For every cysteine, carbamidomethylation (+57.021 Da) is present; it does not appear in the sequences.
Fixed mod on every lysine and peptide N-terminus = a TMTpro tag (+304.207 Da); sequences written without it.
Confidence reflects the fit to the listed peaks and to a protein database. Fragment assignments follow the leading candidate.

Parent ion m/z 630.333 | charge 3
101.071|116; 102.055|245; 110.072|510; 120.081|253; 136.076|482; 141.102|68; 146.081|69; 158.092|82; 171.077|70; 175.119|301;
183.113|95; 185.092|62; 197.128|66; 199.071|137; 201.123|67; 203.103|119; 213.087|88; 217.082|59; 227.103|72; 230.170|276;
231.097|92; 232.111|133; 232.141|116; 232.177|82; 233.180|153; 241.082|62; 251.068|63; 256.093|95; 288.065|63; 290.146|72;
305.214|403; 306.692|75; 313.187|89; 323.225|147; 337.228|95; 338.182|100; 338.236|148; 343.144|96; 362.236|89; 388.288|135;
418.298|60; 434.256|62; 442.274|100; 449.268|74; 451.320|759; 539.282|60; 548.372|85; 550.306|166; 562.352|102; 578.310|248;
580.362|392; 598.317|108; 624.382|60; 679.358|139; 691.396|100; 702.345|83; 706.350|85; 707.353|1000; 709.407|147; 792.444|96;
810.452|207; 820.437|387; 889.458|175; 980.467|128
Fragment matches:
451.320 y1
580.362 y2
709.407 y3
810.452 y4
362.236 b1
449.268 b2
578.310 b3
707.353 b4
820.437 b5
980.467 b6
562.352 y2-H2O
691.396 y3-H2O
792.444 y4-H2O
679.358 a4
102.055 imm. E
305.214 tag ion
Possible peptides: {"GSEEICVTEEK": "confident"}
Calculated mass: 1887.9745 Da | Matched intensity: 44% | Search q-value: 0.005 | Source protein: Transcription factor TFIIIB component B'' homolog (BDP1, A6H8Y1) | Protein positions: 1294-1304 | Protein's organism: Homo sapiens | Measured neutral mass: 1887.977 Da | Order not shown by the fragments: none

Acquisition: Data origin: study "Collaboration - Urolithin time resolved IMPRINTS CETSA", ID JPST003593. Sample species: Homo sapiens. HEK293 cells treated, heat-challenged (IMPRINTS-CETSA), soluble proteins digested, TMT16-labelled, pooled and fractionated offline; fractions analysed by LC-MS/MS on a Q Exactive. Experimental condition: strain: HEK293; material: cells; fraction: 2. Protease used: trypsin. Mass spectrometer Q Exactive, fragmentation HCD.